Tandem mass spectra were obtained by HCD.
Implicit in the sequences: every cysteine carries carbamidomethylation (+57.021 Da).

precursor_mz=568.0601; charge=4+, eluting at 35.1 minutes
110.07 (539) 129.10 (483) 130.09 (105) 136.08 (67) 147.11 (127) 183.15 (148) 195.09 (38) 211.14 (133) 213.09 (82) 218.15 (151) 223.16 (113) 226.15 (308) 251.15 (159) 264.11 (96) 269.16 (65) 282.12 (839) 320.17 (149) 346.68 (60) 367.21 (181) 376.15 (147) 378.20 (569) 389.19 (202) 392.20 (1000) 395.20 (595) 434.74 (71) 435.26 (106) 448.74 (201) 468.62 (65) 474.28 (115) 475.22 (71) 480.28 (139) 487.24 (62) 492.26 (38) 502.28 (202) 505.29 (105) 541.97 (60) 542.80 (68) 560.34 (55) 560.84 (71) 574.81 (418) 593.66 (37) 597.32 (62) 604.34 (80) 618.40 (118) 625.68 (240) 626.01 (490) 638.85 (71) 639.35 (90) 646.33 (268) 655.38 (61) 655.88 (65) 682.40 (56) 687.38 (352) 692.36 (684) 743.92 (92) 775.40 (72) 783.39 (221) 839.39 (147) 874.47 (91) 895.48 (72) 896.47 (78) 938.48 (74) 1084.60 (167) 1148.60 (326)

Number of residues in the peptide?
It has 21 residues.

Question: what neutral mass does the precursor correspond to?
Take the m/z, subtract 1.00728, multiply what remains by 4, and you get 2268.211 Da.

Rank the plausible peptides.
* SGHIPPGHIPKPIVM(ox)PDYVAK, 99%

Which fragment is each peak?
y(1) 147.11, y(2) 218.15, y(4) 480.28, y(6) 692.36, y(6)^2+ 346.68, y(7) 839.39, y(10) 1148.60, y(10)^2+ 574.81, y(11)^2+ 638.85, y(12)^2+ 687.38, y(13)^2+ 743.92, y(14)^3+ 541.97, y(17)^3+ 625.68, b(3) 282.12, b(4) 395.20, b(5) 492.26, b(7) 646.33, b(8) 783.39, b(8)^2+ 392.20, b(9) 896.47, b(9)^2+ 448.74, b(17)^2+ 895.48, b(17)^3+ 597.32, y(1)-H2O 129.10, y(1)-NH3 130.09, y(7)-CH4SO 775.40, y(8)-CH4SO 874.47, y(10)-CH4SO 1084.60, y(10)-CH4SO^2+ 542.80, y(12)-CH4SO^2+ 655.38, b(3)-H2O 264.11, a(4) 367.21, internal-IP-CO 183.15, internal-GH 195.09, internal-IP 211.14, internal-PD 213.09, internal-HI-CO 223.16, internal-PK 226.15, internal-HI 251.15, internal-PDY 376.15, internal-PPGH 389.19, internal-PDYV 475.22, internal-PPGHI 502.28, internal-PKPIVM(ox) 682.40, imm(H) 110.07, imm(Y) 136.08, y(17)^3+ iso1 626.01, y(12)-CH4SO^2+ iso1 655.88

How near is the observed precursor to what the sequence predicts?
+1.1 ppm, based on a calculated m/z of 568.0595.

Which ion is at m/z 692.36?
The peak at m/z 692.36 is y(6): the last 6 residues (PDYVAK), charge 1+.

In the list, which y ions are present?
y1, y2, y4, y6, y7, y10, y11, y12, y13, y14 and y17.